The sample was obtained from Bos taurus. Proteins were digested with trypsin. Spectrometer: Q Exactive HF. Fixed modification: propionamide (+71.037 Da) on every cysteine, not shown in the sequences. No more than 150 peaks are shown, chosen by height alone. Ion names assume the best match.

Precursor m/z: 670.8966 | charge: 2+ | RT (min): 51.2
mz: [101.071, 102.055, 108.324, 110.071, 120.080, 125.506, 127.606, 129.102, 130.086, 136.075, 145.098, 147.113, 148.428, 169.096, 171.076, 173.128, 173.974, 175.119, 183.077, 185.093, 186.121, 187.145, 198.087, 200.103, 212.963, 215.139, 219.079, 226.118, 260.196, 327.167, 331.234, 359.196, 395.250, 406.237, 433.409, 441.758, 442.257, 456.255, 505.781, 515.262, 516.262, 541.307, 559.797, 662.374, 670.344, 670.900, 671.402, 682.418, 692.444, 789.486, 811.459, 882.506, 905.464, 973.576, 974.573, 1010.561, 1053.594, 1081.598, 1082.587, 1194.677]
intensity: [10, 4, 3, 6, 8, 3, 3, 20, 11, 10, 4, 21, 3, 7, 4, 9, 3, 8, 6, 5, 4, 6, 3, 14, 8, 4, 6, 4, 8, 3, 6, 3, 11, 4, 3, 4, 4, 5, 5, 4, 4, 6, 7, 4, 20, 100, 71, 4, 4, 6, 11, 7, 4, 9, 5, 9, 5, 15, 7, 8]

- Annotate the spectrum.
  147.113 is y1 +K, 260.196 is y2 +L, 331.234 is y3 +A, 456.255 is b4, 682.418 is b6 +LL, 811.459 is b7 +E, 406.237 is b7^2, 882.506 is b8 +A, 441.758 is b8^2, 1010.561 is b9 +Q, 505.781 is b9^2, 1081.598 is b10 +A, 541.307 is b10^2, 1194.677 is b11 +L, 129.102 is y1-18, 130.086 is y1-17, 1053.594 is y10-18, 662.374 is precursor-17^2, 670.900 is precursor^2, 101.071 is imm Q, 102.055 is imm E, 442.257 is b8^2+i, 671.402 is precursor^2+i

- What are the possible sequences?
  LRADLLEAQALK
Match confidence: confident, 99%

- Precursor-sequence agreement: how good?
  Calculated m/z 670.8985 implies an error of -2.8 ppm.

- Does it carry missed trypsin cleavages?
  1, located after R2.